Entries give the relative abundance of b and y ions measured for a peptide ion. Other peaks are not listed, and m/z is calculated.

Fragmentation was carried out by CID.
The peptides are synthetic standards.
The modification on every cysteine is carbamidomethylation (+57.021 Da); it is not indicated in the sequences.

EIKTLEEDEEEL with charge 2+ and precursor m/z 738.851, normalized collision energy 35
243.134 70 b2
261.145 30 y2
357.705 10 b6^2
371.229 20 b3
390.187 30 y3
472.277 60 b4
479.740 20 b8^2
519.230 30 y4
544.261 20 b9^2
585.361 100 b5
608.783 130 b10^2
617.788 70 y10^2
634.257 100 y5
673.304 999 b11^2
674.330 140 y11^2
714.403 150 b6
763.299 130 y6
843.446 110 b7
892.342 140 y7
958.473 70 b8
1005.426 50 y8
1087.515 100 b9
1106.474 100 y9
1216.558 210 b10
1234.568 80 y10
1345.601 50 b11

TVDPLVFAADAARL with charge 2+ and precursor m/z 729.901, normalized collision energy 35
288.203 70 y2
316.150 110 b3
359.240 50 y3
413.203 10 b4
430.277 80 y4
526.287 90 b5
545.304 200 y5
572.330 480 y11^2
616.341 230 y6
625.356 490 b6
629.843 230 y12^2
664.354 380 b13^2
679.377 50 y13^2
687.378 310 y7
772.424 160 b7
834.447 999 y8
843.461 110 b8
914.498 80 b9
933.515 190 y9
1029.525 50 b10
1046.599 30 y10
1100.562 30 b11
1143.652 410 y11
1171.599 50 b12
1258.679 370 y12

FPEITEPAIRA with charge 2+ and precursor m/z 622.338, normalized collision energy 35
245.128 120 b2
246.156 50 y2
328.690 20 y6^2
359.240 70 y3
374.171 240 b3
430.277 30 y4
435.756 10 y8^2
487.255 180 b4
500.277 160 y9^2
527.330 839 y5
548.803 859 y10^2
577.814 110 b10^2
588.303 110 b5
656.373 270 y6
717.345 210 b6
757.420 999 y7
814.398 30 b7
870.504 360 y8
885.435 30 b8
998.519 40 b9
999.547 350 y9
1096.600 30 y10

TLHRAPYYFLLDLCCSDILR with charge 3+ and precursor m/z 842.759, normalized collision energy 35
288.203 103 y2
401.287 69 y3
462.207 69 y7^2
501.761 34 b8^2
508.299 34 b4
516.314 103 y4
575.296 276 b9^2
576.263 69 y9^2
579.336 69 b5
603.346 138 y5
631.838 551 b10^2
632.805 207 y10^2
676.389 34 b6
688.380 482 b11^2
689.347 138 y11^2
745.893 999 b12^2
763.377 413 y6
802.435 689 b13^2
882.451 344 b14^2
923.407 517 y7
925.944 103 y14^2
962.466 138 b15^2
1002.516 34 b8
1005.982 103 b16^2
1036.491 138 y8
1063.495 138 b17^2
1088.040 69 y17^2
1120.037 413 b18^2
1151.518 276 y9
1156.569 34 y18^2
1176.579 241 b19^2
1264.602 172 y10

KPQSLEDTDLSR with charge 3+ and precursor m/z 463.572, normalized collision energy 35
175.119 45 y1
188.121 23 y3^2
226.155 136 b2
245.635 45 y4^2
262.151 477 y2
277.668 45 b5^2
296.158 250 y5^2
342.190 340 b6^2
354.214 409 b3
375.235 885 y3
399.703 500 b7^2
418.193 91 y7^2
441.246 250 b4
450.227 999 b8^2
490.262 976 y4
507.741 704 b9^2
518.251 45 y9^2
554.330 409 b5
564.283 318 b10^2
582.281 68 y10^2
591.310 250 y5
607.799 45 b11^2
683.372 500 b6
706.337 295 y6
798.399 182 b7
835.379 45 y7
899.447 45 b8

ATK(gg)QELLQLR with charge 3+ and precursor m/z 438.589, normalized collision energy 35
173.092 60 b2
175.119 50 y1
208.119 30 b3^2
265.176 190 y4^2
272.148 20 b4^2
288.203 200 y2
321.719 130 y5^2
336.669 80 b5^2
386.240 40 y6^2
393.211 639 b6^2
415.230 90 b3
416.262 999 y3
450.269 260 y7^2
513.783 110 b8^2
529.346 979 y4
543.289 80 b4
570.325 60 b9^2
571.338 440 y8^2
621.862 40 y9^2
642.430 100 y5
672.331 130 b5
771.472 20 y6
785.415 150 b6
898.499 20 b7

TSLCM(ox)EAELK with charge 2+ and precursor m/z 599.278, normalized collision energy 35
189.087 42 b2
260.197 340 y2
302.171 234 b3
389.239 213 y3
448.696 234 y7^2
460.277 234 y4
462.202 85 b4
505.238 999 y8^2
548.754 255 y9^2
736.355 383 y6
738.280 85 b6
809.317 106 b7
896.385 786 y7
938.359 234 b8
1009.469 319 y8
1051.443 170 b9
1096.501 21 y9

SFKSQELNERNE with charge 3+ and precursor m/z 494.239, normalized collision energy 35
148.060 73 y1
225.621 10 b4^2
235.108 166 b2
262.103 31 y2
289.650 21 b5^2
331.149 146 y5^2
354.172 198 b6^2
363.203 62 b3
387.691 364 y6^2
410.714 843 b7^2
418.204 187 y3
450.235 156 b4
452.212 73 y7^2
467.735 239 b8^2
516.241 21 y8^2
532.256 104 b9^2
547.247 343 y4
559.757 42 y9^2
578.293 94 b5
610.307 166 b10^2
623.805 791 y10^2
661.290 999 y5
667.328 583 b11^2
697.339 42 y11^2
707.336 500 b6
774.374 83 y6
820.420 104 b7

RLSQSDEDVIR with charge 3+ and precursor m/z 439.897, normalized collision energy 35
175.119 333 y1
243.145 166 b4^2
251.653 166 y4^2
270.192 208 b2
286.661 291 b5^2
288.203 708 y2
316.174 208 y5^2
344.175 416 b6^2
357.224 291 b3
373.688 291 y6^2
387.271 708 y3
408.696 999 b7^2
417.204 583 y7^2
466.209 416 b8^2
481.233 42 y8^2
485.283 416 b4
502.298 916 y4
515.744 624 b9^2
524.749 166 y9^2
572.315 500 b5
581.291 375 y10^2
631.341 749 y5
687.342 250 b6
746.368 166 y6
833.400 83 y7